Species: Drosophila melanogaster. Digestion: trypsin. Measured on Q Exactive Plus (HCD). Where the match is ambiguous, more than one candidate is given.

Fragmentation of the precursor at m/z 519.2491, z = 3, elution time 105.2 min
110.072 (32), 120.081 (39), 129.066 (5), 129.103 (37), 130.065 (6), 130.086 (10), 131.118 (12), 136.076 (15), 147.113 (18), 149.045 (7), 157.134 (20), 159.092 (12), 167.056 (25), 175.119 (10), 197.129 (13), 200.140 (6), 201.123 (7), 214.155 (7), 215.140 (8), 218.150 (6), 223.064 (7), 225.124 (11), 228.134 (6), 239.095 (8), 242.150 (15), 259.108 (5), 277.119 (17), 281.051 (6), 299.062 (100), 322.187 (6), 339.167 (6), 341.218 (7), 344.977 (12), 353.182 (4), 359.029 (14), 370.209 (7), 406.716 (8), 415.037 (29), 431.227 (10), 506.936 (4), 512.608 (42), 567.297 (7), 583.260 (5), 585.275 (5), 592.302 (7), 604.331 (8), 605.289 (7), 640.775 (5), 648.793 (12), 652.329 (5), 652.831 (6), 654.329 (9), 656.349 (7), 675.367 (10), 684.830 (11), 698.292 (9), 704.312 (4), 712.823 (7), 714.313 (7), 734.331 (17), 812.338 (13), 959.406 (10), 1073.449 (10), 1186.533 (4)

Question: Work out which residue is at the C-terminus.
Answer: K (lysine).

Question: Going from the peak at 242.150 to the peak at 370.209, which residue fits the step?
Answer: It works out to 128.059, which fits glutamine (Q) (residue mass 128.059).

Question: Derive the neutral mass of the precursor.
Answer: 1554.725 Da, found by subtracting 1.00728 from the m/z and multiplying the difference by 3.

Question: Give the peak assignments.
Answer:
147.113,y1 +K
218.150,y2 +A
698.292,y5 +DC[+125.0477]H
812.338,y6 +N
959.406,y7 +F
1073.449,y8 +N
1186.533,y9 +L
242.150,b2 +IQ
370.209,b3 +Q
129.103,y1-H2O
130.086,y1-NH3
200.140,y2-H2O
201.123,y2-NH3
648.793,y10-H2O++
712.823,y11-H2O++
225.124,b2-NH3
353.182,b3-NH3
214.155,a2
110.072,Imm-H
120.081,Imm-F

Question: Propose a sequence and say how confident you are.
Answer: IQQLNFNDC[+125.0477]HAK, probability 0.99

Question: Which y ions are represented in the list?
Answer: y1, y2, y5, y6, y7, y8 and y9.

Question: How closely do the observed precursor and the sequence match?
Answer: The m/z should be 519.2489 in theory, so the error is +0.4 ppm.

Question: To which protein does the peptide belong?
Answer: Rasputin (rin, Q9NH72), residues 63 to 74.

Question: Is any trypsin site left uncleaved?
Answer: No, none.